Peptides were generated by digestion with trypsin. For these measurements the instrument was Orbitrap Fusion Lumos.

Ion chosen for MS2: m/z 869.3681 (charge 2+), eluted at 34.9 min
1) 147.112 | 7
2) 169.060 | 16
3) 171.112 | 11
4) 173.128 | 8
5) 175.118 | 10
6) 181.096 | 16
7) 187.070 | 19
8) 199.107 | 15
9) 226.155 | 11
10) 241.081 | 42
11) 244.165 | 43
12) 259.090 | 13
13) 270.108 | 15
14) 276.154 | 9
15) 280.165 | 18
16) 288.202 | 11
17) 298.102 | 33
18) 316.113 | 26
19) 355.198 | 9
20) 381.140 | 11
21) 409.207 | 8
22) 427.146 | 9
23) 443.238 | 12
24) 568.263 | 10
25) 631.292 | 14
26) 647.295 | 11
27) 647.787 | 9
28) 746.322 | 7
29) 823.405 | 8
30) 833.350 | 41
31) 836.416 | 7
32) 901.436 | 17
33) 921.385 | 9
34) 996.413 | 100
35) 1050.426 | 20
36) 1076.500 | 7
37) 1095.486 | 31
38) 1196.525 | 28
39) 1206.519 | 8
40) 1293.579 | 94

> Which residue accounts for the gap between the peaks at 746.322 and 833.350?
The gap amounts to 87.028; the matching residue is serine (S) at residue mass 87.032.

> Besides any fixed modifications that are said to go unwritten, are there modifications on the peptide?
Nope.

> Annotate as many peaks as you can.
mz,ion
147.11,y1
169.06,b2-H2O
171.11,internal PT-CO
181.10,internal PT-H2O
187.07,b2
199.11,internal PT
226.16,y2-H2O
241.08,internal EE-H2O
244.17,y2
259.09,internal EE
298.10,b3-H2O
316.11,b3
355.20,y3-H2O
427.15,b4-H2O
631.29,y5
647.30,y11++
746.32,y6
833.35,y7
996.41,y8
1095.49,y9
1196.53,y10
1293.58,y11

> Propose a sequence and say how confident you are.
EGEEPTVYSDEEEPK
Certainty: 99%

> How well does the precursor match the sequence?
Using the theoretical m/z of 869.3705, one obtains an error of -2.8 ppm.

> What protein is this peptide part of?
Membrane-associated progesterone receptor component 1 (PGRMC1, O00264), residues 173 to 187.